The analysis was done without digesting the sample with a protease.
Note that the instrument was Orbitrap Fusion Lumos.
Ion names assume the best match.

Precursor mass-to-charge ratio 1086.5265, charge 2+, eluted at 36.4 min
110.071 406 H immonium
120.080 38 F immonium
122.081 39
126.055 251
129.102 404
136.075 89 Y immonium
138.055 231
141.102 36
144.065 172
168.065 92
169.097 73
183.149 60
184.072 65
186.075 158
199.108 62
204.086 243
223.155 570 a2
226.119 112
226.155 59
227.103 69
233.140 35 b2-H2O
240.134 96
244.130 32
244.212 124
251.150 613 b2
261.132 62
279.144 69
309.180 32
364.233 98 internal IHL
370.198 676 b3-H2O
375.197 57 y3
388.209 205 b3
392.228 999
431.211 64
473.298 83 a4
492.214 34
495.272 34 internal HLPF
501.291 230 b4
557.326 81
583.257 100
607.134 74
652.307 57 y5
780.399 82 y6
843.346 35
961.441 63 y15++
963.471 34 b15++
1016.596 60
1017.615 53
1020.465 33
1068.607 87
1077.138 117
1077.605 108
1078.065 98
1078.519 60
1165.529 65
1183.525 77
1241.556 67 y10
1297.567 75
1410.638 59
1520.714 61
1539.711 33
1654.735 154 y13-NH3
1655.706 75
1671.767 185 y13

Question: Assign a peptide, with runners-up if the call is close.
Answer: HIHLPFWMNSEKYNKNN, 0.99

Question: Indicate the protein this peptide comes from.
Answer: Allergen Cr-PI (LOC103514781, A0A1S4EI64), residues 237 to 253.